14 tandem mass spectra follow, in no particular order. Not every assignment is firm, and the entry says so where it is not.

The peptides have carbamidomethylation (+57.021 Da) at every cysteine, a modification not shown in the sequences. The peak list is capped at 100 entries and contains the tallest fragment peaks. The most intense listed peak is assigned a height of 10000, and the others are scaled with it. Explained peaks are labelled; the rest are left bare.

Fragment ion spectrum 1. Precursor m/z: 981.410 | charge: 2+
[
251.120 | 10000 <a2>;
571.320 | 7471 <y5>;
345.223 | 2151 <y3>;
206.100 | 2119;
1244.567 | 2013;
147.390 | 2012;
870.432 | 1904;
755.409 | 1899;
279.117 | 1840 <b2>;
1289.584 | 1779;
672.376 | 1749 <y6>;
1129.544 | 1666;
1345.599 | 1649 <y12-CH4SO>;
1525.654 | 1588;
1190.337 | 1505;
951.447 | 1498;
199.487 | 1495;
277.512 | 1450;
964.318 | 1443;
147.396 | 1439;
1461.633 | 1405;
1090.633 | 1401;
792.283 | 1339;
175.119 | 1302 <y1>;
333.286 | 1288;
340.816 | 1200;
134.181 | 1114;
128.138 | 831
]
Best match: MFSADTDENM[Oxidation]MTPEGLR as its M+1 isotope
Match probability: 50%
Close rivals: MFSADTDENMM[Oxidation]TPEGLR as its M+1 isotope (35%)
These differ only in where the modification sits.
Observed mass: 1960.805 Da (M+1 peak)

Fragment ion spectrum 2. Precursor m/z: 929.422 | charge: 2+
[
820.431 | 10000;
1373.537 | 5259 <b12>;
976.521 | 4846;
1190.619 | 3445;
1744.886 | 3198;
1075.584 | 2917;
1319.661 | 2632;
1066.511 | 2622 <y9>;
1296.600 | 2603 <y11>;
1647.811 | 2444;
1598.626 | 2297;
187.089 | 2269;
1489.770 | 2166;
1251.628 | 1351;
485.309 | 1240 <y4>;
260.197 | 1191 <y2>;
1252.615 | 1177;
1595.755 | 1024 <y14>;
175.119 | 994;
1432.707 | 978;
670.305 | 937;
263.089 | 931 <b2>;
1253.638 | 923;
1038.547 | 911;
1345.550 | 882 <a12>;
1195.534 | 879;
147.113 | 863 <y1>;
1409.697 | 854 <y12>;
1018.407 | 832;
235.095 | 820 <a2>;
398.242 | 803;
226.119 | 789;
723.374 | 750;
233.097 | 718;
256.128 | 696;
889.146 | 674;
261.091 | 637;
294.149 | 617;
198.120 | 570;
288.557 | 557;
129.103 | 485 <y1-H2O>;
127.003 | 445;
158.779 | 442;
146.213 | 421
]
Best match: MMGELTEGFPEEPQIK, carrying a sodium ion in place of a proton (+21.982 Da) at an undetermined site
Match probability: 40%
Close rivals: none found
Observed mass: 1856.829 Da

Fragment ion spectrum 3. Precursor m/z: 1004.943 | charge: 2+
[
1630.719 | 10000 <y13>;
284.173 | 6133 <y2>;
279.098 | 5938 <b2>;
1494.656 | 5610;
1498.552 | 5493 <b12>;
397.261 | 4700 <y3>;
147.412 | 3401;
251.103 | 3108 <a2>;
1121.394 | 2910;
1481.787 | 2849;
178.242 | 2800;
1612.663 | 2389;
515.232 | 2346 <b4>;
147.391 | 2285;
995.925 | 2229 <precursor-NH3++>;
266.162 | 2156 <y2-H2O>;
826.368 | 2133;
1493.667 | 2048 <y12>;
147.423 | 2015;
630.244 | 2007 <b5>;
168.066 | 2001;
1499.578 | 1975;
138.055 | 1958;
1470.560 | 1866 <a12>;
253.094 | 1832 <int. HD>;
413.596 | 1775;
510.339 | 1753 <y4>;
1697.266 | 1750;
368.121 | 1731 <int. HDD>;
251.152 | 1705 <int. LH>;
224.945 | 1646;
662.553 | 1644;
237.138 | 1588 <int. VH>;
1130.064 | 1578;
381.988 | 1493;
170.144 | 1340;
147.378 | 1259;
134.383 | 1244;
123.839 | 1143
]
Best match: DYVHDDTTECFDILHK as its M+1 isotope
Match probability: 90%
Close rivals: none found
Observed mass: 2007.871 Da (M+1 peak)

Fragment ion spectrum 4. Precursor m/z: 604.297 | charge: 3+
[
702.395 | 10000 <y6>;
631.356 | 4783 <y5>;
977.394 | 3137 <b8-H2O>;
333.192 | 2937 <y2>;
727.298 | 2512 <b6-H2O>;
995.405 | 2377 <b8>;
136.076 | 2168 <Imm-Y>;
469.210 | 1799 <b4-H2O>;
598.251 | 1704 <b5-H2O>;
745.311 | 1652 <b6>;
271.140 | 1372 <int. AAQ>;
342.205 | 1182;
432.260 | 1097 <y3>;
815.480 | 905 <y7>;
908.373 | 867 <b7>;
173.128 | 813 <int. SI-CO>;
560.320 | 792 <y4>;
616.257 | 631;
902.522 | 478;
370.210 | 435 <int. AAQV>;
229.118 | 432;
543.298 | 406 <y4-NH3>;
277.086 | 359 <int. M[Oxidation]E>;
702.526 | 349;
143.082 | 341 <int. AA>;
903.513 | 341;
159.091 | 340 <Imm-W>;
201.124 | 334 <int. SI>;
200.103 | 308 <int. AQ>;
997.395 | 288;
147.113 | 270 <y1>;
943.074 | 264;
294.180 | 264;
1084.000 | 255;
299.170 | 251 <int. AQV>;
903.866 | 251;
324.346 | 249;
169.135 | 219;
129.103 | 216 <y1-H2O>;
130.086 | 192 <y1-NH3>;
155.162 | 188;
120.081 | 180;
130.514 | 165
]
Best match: EPLM[Oxidation]EEYSIAAQVWK as its M+1 isotope
Match probability: 90%
Close rivals: EP[Oxidation]LMEEYSIAAQVWK as its M+1 isotope (5%)
These differ only in where the modification sits.
Observed mass: 1809.869 Da (M+1 peak)

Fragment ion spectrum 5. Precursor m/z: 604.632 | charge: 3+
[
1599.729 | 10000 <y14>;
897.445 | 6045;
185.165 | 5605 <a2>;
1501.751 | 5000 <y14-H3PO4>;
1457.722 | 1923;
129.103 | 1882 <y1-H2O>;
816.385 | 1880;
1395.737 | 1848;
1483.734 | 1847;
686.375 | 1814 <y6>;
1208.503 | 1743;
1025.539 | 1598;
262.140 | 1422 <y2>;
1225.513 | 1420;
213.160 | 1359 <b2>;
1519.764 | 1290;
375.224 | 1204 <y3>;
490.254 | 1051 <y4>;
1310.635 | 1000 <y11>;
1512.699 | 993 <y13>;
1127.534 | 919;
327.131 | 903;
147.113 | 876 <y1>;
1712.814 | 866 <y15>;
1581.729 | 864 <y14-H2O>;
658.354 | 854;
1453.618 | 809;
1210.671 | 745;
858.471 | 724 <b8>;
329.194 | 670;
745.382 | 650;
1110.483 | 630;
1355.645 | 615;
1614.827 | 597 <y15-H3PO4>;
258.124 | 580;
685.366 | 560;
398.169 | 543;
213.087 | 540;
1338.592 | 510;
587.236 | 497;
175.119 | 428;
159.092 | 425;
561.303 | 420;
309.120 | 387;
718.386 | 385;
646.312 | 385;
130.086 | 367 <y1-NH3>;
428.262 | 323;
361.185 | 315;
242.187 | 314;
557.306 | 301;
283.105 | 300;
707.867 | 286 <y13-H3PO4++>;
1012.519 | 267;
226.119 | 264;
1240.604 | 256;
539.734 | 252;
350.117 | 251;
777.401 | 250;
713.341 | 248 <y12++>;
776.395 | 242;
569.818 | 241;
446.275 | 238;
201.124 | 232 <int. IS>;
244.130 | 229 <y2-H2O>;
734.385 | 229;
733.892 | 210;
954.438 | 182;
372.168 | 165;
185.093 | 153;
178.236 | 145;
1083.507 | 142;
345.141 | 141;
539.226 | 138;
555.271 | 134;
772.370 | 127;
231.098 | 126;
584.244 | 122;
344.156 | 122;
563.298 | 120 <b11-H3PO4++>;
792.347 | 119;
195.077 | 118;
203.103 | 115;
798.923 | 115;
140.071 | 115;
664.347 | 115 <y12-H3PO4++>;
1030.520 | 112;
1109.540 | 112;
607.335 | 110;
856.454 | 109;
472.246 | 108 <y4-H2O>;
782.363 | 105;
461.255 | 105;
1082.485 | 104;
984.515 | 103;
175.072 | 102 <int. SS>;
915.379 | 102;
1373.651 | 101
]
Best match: VISSDSIRTS[Phospho]PVDLDK
Match probability: 95%
Close rivals: none found
Observed mass: 1810.874 Da

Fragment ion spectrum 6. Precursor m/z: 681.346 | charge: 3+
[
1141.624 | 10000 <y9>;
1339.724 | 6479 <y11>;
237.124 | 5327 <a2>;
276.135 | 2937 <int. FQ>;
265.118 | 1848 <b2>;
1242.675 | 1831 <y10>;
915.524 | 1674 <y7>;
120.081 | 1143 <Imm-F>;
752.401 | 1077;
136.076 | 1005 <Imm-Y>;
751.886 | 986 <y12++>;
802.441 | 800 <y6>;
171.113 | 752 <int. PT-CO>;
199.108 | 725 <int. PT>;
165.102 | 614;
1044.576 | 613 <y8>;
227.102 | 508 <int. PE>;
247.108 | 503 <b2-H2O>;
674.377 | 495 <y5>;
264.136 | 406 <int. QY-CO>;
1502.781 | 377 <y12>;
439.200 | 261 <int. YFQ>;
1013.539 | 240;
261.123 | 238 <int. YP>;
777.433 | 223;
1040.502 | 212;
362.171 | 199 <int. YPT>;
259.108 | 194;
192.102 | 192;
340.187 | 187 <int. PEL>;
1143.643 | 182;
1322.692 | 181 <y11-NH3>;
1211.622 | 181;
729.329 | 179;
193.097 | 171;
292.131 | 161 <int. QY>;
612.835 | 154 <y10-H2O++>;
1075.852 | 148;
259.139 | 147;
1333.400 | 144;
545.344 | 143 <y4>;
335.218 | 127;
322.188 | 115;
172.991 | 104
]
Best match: TYFQYPTPELQEELRK
Match probability: 99%
Close rivals: none found
Observed mass: 2041.016 Da

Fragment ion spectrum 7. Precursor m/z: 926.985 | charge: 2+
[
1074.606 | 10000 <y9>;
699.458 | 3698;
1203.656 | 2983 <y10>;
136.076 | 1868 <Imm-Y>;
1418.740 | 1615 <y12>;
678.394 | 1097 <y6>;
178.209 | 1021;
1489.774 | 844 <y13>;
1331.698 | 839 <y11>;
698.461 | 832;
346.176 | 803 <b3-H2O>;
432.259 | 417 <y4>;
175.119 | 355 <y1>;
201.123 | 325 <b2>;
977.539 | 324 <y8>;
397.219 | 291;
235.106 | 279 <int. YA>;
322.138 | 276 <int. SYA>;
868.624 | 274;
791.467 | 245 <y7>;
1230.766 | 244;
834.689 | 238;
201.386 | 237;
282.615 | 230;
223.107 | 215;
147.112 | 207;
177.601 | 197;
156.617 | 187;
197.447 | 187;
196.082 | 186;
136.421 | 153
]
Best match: ISYASQEPWLFVGTVR
Match probability: 45%
Close rivals: ISYASQEPWLFVASVR (40%)
The fragments do not clearly separate these candidates.
Observed mass: 1851.955 Da

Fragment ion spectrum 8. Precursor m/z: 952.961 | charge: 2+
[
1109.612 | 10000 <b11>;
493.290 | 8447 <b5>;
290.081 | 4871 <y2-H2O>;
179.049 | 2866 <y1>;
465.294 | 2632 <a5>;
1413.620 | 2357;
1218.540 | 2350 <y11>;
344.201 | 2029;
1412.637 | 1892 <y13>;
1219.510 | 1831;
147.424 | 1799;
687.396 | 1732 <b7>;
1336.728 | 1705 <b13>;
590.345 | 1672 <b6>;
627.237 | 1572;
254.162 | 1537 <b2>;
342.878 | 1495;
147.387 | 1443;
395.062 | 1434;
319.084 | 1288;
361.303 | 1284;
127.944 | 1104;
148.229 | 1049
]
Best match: PRPAAPPPPLDLNSSSEC
Match probability: 90%
Close rivals: none found
Observed mass: 1903.907 Da

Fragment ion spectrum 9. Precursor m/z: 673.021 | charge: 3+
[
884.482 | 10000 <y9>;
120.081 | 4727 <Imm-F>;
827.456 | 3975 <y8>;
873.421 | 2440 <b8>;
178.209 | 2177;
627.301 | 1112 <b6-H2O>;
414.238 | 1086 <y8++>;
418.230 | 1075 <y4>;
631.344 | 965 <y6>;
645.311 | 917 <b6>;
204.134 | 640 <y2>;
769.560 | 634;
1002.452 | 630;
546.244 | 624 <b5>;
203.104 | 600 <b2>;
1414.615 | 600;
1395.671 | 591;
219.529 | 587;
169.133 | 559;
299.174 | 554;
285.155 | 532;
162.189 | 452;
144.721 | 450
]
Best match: TTVEDVLDFLGPVNVVN[Deamidated]GK
Match probability: 95%
Close rivals: none found
Observed mass: 2016.041 Da

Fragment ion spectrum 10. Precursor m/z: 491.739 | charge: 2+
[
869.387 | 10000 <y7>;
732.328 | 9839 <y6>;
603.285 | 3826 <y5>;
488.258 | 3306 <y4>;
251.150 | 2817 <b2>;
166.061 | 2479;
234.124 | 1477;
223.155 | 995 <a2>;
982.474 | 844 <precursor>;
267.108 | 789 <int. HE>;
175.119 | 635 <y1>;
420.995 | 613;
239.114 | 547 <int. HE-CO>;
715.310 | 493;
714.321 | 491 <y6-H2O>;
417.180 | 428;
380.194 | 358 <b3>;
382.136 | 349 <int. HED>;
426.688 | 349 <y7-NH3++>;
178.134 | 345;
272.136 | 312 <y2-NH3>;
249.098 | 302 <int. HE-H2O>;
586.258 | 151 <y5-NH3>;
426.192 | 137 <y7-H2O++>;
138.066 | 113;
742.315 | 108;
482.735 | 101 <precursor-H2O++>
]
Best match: IHEDAQNR
Match probability: 99%
Close rivals: none found
Observed mass: 981.463 Da

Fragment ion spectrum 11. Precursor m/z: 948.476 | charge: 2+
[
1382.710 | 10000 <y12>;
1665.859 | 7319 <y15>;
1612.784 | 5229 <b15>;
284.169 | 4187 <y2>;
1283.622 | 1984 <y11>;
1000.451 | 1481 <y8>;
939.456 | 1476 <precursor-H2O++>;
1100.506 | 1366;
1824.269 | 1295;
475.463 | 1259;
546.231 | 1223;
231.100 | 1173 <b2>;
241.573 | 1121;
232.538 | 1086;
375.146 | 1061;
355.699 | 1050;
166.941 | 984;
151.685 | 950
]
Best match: TEPSVVAIVYPFTADHK plus a sodium ion in place of a proton (+21.982 Da), site not determined
Match probability: 40%
Close rivals: none found
Observed mass: 1894.937 Da

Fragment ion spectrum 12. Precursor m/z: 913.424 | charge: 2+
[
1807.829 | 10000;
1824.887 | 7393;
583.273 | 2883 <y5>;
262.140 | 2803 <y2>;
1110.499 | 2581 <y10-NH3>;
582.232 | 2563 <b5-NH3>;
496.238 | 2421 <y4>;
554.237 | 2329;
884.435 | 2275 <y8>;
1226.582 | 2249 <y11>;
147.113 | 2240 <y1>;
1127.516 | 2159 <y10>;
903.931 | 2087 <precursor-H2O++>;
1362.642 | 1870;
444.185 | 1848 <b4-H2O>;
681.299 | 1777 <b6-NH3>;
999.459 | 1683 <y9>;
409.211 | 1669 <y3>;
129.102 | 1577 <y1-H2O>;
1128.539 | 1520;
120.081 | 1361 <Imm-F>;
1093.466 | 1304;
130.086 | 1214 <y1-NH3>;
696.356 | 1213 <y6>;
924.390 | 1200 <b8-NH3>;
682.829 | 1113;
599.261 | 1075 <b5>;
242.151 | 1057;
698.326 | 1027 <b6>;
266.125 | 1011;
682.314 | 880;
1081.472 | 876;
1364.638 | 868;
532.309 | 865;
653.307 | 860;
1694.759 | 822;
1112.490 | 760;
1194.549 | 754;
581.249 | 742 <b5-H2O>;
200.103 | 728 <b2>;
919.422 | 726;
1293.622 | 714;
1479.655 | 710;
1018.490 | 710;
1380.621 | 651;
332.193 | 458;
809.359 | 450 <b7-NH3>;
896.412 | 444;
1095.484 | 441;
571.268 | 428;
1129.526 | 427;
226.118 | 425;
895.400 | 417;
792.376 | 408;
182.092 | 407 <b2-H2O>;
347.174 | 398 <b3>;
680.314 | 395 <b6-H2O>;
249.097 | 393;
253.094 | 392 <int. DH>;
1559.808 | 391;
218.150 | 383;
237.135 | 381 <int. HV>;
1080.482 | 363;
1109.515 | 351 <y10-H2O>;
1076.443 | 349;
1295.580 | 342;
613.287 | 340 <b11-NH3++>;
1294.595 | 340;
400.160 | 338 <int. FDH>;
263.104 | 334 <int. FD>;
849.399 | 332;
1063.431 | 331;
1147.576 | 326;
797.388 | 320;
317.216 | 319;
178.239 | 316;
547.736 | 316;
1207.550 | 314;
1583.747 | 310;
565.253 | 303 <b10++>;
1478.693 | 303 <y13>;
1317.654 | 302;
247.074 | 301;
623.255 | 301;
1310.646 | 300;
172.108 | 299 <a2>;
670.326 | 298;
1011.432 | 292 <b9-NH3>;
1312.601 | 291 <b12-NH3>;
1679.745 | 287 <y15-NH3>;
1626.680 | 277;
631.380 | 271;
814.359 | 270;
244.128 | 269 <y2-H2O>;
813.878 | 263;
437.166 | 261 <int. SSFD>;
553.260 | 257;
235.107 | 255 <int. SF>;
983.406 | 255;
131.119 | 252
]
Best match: QAFDHVQDSTLSSFDK as its M+1 isotope
Match probability: 99%
Close rivals: none found
Observed mass: 1824.833 Da (M+1 peak)

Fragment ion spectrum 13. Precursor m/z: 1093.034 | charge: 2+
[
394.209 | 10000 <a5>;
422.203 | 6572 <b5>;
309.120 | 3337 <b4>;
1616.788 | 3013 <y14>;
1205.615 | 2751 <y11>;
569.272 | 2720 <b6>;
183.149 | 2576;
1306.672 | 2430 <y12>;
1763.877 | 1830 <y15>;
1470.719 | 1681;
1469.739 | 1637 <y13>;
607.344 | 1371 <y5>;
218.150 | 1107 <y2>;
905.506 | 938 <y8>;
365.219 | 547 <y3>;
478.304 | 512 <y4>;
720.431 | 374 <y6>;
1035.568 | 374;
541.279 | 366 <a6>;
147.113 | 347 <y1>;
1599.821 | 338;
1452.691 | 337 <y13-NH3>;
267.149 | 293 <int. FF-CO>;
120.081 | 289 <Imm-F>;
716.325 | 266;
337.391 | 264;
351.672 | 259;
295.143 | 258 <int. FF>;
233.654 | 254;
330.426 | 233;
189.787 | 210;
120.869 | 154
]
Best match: GN[Ammonia-loss]GPIFFYTGNEGQIELFAK
Match probability: 70%
Close rivals: none found
Observed mass: 2184.053 Da

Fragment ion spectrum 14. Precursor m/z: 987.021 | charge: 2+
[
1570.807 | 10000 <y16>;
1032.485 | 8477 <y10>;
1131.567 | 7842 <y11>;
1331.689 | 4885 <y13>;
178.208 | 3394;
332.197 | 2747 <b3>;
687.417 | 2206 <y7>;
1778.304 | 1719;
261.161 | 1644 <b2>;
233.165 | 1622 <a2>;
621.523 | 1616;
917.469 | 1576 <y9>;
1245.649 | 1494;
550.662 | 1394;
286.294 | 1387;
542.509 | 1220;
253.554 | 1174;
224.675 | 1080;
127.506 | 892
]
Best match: IFAAPAASIVN[Deamidated]DDAASGILR
Match probability: 90%
Close rivals: none found
Observed mass: 1972.027 Da

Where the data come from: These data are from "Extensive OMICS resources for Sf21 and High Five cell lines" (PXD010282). Organisms in this study: Spodoptera frugiperda and Trichoplusia ni. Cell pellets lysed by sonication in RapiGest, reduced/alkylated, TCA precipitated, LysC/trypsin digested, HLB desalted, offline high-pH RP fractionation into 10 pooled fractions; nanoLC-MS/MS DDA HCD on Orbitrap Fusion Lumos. Digestion enzyme: trypsin. These are deconvoluted peaks, so an ion of higher charge, the precursor included, can appear at its 1+ m/z.